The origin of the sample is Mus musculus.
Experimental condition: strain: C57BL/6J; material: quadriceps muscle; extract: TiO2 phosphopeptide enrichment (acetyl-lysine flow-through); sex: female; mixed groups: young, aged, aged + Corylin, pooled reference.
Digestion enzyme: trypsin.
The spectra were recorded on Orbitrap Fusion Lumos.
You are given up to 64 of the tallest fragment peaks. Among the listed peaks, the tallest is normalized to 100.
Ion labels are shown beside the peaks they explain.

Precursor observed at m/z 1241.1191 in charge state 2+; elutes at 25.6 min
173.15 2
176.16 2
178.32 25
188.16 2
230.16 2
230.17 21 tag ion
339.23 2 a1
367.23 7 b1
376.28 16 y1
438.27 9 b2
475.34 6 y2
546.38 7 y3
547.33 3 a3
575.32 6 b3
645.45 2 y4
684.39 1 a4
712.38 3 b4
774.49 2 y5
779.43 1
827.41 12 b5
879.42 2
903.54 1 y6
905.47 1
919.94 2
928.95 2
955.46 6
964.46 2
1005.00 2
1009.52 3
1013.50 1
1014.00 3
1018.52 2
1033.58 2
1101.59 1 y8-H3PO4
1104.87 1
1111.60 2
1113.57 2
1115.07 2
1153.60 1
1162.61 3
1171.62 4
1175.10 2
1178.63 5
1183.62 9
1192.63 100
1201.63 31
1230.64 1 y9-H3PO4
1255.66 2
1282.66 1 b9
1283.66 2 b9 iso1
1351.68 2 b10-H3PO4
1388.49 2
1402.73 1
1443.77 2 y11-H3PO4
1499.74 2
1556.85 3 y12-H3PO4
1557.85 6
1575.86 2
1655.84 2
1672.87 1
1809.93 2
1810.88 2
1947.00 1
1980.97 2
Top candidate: (tmt)-HAHHDLGRES(ph)EEEVAVK(tmt)
Match confidence: secure, 99%
Matched intensity: 31%
Bond coverage: 12 of 16
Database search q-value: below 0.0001
Neutral mass: 2480.224 Da
Order not fixed by the main ion series: L6-E9, S10-E11